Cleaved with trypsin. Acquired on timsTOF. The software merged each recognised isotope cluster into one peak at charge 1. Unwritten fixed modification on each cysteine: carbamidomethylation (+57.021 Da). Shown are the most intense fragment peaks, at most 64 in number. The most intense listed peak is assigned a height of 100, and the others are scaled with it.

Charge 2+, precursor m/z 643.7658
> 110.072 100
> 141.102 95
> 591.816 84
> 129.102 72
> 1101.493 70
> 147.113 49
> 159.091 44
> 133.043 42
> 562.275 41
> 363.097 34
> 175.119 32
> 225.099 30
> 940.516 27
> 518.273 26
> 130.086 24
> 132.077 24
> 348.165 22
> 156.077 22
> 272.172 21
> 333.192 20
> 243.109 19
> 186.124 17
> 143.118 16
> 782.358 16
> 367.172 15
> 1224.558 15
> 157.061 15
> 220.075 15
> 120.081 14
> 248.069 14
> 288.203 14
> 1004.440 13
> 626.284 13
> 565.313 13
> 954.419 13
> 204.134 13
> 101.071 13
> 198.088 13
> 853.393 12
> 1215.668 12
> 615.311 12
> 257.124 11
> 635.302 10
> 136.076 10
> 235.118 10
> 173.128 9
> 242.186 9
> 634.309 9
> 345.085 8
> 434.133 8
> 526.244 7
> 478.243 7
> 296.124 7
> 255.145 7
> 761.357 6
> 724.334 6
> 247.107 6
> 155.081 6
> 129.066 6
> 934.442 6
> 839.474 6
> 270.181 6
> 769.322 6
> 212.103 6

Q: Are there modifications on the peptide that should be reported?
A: None to report.

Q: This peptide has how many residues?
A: It contains 12 residues.

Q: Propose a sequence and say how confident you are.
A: CSDAAGYPHATH, 0.99

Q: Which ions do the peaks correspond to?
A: 110.072 [immonium H] | 133.043 [a1] | 136.076 [immonium Y] | 156.077 [y1] | 220.075 [a2] | 248.069 [b2] | 257.124 [y2] | 345.085 [b3-H2O] | 363.097 [b3] | 434.133 [b4] | 562.275 [y5] | 782.358 [y7] | 853.393 [y8]

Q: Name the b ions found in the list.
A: b2, b3 and b4.